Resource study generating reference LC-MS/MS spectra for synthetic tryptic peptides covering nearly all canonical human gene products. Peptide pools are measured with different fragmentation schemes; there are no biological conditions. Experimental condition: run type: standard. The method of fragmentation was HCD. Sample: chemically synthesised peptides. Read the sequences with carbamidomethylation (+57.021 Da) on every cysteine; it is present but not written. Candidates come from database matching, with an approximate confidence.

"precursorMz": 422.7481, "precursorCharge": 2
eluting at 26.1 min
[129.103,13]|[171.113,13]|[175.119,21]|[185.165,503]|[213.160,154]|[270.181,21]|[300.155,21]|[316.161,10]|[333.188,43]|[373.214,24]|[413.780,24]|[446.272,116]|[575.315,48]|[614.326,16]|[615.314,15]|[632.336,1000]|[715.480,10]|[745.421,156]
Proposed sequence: VLGELSAR
Assignment confidence: very high, 99%
PTMs: none; Precursor mass error: +0.3 ppm; Matched intensity: 98%; Neutral mass: 843.482 Da; Residues whose order the peaks leave open: S6-A7
Peak identities:
| m/z | ion |
|---|---|
| 175.12 | y1 |
| 333.19 | y3 |
| 446.27 | y4 |
| 575.32 | y5 |
| 632.34 | y6 |
| 745.42 | y7 |
| 373.21 | y7^2 |
| 213.16 | b2 |
| 270.18 | b3 |
| 316.16 | y3-NH3 |
| 614.33 | y6-H2O |
| 615.31 | y6-NH3 |
| 185.17 | a2 |
| 171.11 | int LG |
| 300.16 | int LGE |